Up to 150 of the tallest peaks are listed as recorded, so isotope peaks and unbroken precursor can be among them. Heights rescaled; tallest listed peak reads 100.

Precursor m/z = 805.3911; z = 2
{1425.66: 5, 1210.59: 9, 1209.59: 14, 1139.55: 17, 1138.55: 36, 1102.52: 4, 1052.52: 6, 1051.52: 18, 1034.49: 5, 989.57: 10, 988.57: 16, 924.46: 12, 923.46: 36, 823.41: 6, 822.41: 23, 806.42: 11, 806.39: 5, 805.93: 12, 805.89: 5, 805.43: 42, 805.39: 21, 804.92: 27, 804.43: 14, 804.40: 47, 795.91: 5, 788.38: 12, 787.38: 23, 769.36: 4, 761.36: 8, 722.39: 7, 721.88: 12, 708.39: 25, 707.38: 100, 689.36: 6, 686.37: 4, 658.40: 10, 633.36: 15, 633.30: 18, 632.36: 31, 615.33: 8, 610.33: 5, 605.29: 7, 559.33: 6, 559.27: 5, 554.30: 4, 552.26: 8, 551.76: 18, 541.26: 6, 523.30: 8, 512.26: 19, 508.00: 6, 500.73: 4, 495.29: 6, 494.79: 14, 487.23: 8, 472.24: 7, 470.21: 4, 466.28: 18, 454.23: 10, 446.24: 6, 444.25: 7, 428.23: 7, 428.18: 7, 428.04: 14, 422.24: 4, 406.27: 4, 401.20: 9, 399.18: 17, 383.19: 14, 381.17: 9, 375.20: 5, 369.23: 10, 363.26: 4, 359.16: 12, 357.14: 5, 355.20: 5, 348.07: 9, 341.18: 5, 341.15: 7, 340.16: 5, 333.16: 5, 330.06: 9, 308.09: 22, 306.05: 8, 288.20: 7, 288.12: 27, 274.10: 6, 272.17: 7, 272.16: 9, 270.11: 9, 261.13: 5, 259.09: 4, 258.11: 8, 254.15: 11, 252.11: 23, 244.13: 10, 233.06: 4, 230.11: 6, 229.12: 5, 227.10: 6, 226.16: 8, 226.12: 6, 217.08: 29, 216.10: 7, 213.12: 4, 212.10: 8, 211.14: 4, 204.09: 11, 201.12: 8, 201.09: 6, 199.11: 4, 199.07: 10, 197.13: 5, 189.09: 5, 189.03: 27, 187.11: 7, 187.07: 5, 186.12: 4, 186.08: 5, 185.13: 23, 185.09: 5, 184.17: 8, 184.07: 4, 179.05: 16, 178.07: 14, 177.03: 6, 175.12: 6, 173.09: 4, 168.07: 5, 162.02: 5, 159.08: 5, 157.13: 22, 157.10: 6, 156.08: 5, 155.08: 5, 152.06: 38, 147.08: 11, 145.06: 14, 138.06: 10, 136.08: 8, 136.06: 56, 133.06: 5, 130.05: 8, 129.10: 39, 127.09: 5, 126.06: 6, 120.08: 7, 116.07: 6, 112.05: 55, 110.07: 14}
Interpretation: ALSEASQTDPSGPPPR
Reliability: fairly confident, 90%
Precursor error: -4.2 ppm
Explained intensity: 30%
Cleavages seen: 14 of 15
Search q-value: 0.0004
Protein match: Reticulophagy regulator 3 (Retreg3, Q9CQV4)
Residues: 409-424
Species: Mus musculus
Measured neutral mass: 1608.768 Da
Peak annotations: [(707.38, "y(7)"), (1138.55, "y(11)"), (923.46, "y(9)"), (288.12, "internal SEA"), (708.39, "y(7) 13C"), (822.41, "y(8)"), (185.13, "b(2)"), (157.13, "a(2)"), (466.28, "y(4)"), (1051.52, "y(10)"), (1139.55, "y(11) 13C"), (383.19, "b(4)-H2O"), (1209.59, "y(12)"), (924.46, "y(9) 13C"), (254.15, "b(3)-H2O"), (454.23, "b(5)-H2O"), (369.23, "y(3)"), (272.16, "b(3)"), (270.11, "internal SEA-H2O"), (401.20, "b(4)"), (1210.59, "y(12) 13C"), (523.30, "y(5)"), (761.36, "y(15)-NH3^2"), (272.17, "y(2)"), (472.24, "b(5)"), (605.29, "y(12)^2"), (444.25, "a(5)"), (823.41, "y(8) 13C"), (541.26, "b(6)-H2O"), (1052.52, "y(10) 13C"), (175.12, "y(1)"), (1425.66, "y(14)"), (559.27, "b(6)"), (610.33, "y(6)"), (1034.49, "y(10)-NH3"), (357.14, "internal DPSG")]

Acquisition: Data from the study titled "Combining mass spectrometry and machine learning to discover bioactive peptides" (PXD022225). The biological source of the sample is Mus musculus. Peptides analyzed as is, no protease digest. Fragmentation mode: HCD.